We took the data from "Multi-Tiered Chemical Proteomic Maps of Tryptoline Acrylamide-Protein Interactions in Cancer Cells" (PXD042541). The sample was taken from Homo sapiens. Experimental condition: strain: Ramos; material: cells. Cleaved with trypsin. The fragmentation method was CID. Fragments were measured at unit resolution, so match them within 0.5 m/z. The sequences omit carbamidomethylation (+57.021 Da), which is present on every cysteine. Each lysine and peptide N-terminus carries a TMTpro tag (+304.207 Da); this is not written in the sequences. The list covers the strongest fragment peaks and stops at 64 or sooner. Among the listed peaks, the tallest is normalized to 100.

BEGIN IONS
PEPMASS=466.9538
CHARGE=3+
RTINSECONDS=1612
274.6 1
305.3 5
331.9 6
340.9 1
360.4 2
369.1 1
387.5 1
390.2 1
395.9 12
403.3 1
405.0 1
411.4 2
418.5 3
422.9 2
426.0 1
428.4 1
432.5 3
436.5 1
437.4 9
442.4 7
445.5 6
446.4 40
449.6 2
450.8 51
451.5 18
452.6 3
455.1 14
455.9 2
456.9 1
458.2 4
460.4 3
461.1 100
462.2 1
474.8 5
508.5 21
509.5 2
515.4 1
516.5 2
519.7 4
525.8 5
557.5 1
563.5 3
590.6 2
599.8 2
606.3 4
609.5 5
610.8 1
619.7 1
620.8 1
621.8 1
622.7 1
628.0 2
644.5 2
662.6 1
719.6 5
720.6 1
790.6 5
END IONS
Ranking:
  ITAEATGK (0.70)
  LTAEATGK (0.25)
Precursor neutral mass: 1397.840 Da
Fragment matches (top candidate): 305.3 = y3++ | 360.4 = b4++ | 395.9 = b5++ | 418.5 = b1 | 437.4 = b6-H2O++ | 446.4 = b6++ | 451.5 = y1 | 452.6 = y1 M+1 | 461.1 = precursor-H2O+++ | 508.5 = y2 | 509.5 = y2 M+1 | 590.6 = b3 | 609.5 = y3 | 719.6 = b4 | 720.6 = b4 M+1 | 790.6 = b5